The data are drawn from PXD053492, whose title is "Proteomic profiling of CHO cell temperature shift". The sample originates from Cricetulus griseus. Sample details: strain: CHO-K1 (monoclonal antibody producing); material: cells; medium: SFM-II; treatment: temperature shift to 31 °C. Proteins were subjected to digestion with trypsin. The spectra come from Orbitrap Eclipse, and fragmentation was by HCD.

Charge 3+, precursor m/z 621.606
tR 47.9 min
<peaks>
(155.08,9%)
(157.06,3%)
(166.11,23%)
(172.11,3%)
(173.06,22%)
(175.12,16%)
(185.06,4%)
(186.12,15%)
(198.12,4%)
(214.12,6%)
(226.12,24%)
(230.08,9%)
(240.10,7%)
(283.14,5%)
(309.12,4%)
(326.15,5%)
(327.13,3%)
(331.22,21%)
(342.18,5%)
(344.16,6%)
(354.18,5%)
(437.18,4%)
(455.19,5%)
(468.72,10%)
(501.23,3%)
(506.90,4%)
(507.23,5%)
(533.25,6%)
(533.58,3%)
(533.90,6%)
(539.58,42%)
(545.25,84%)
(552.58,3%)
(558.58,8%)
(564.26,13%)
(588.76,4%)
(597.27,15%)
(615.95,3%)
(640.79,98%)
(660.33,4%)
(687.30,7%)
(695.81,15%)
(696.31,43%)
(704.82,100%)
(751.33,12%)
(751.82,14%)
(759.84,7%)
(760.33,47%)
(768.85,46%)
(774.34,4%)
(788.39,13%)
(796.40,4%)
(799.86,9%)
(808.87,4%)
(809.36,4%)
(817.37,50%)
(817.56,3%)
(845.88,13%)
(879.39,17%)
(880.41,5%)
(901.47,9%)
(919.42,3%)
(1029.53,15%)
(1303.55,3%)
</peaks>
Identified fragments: 175.12 y1; 331.22 y2; 166.11 y2 2+; 468.72 y7 2+; 597.27 y9 2+; 640.79 y10 2+; 704.82 y11 2+; 768.85 y12 2+; 817.37 y13 2+; 545.25 y13 3+; 845.88 y14 2+; 564.26 y14 3+; 173.06 b2; 230.08 b3; 327.13 b4; 588.76 y9-NH3 2+; 695.81 y11-H2O 2+; 696.31 y11-NH3 2+; 759.84 y12-H2O 2+; 760.33 y12-NH3 2+; 309.12 b4-H2O; 437.18 b5-H2O; 155.08 internal-GP; 198.12 internal-PQ-CO; 226.12 internal-PQ; 283.14 internal-GPQ; 326.15 internal-QQS-H2O; 344.16 internal-QQS; 354.18 internal-PQQ
What it could be: {"DGGPQQSQEMMEVDRR": "near certain"}
Elemental formula: C72H119N25O29S2; Monoisotopic mass: 1861.8047 Da; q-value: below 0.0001; Protein's organism: Cricetulus griseus; Measured neutral mass: 1861.796 Da; Residues the ladder does not order: D1-G2, Q8-E9, M10-D14